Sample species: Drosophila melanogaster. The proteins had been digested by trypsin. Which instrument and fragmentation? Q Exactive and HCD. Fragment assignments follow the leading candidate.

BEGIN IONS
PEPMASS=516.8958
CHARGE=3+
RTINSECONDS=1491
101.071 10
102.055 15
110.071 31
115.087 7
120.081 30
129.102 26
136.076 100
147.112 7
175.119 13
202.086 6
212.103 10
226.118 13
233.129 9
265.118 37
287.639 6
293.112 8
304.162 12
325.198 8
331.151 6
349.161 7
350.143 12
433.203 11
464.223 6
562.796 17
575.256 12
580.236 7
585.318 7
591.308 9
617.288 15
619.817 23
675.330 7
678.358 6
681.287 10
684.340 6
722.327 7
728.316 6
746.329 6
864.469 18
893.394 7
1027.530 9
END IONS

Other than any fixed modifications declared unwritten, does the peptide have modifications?
Yep: oxidation on M9.

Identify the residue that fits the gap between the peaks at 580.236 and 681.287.
Spacing 101.051 -> threonine (T), residue mass 101.048.

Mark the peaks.
175.119 y1 +R | 304.162 y2 +E | 433.203 y3 +E | 580.236 y4 +M(ox) | 681.287 y5 +T | 464.223 b4 | 617.288 y5-CH4SO | 746.329 y6-CH4SO | 893.394 y7-CH4SO | 212.103 b2-H2O | 349.161 b3-H2O | 350.143 b3-NH3 | 575.256 b5-NH3 | 287.639 b5-H2O++ | 722.327 b6-NH3 | 101.071 a1 | 102.055 E immonium | 110.071 H immonium | 120.081 F immonium

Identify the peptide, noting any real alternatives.
#1 QTHPQFETM(ox)EER 99%

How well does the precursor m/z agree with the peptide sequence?
With a calculated m/z of 516.8964, the error comes to -1.2 ppm.

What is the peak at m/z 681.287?
The signal at m/z 681.287 is annotated y5: the last 5 residues (TMEER), charge 1+.

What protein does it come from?
116 kDa U5 small nuclear ribonucleoprotein component (Dmel\CG4849, Q9VAX8), residues 154 to 165; the same sequence is also encoded elsewhere (other genes: 1).